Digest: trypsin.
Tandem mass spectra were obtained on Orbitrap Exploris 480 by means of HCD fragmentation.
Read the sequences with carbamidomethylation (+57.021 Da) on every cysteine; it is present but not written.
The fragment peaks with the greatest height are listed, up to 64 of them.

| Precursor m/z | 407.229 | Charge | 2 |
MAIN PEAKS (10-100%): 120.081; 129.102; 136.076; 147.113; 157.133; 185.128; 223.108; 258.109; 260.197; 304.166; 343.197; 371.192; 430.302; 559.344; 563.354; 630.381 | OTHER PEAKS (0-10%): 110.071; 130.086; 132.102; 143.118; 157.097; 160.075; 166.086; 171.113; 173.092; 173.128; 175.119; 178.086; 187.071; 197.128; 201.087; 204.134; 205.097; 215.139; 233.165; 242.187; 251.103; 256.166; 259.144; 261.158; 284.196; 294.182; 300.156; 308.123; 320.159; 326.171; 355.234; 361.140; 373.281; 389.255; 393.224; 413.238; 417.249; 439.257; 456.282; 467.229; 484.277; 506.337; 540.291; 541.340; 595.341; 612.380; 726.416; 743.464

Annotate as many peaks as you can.
y1: 147.113
y2: 260.197
y4: 506.337
y5: 563.354
y6: 726.416
b2: 251.103
b3: 308.123
y1-18: 129.102
y1-17: 130.086
y2-18: 242.187
y3-18: 389.255
a2: 223.108
internal GVF: 304.166
internal YGV: 320.159
internal GVFI: 417.249
internal YGVF: 467.229
imm(F): 120.081
imm(Y): 136.076

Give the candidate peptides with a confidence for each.
SYGVFIK [0.95]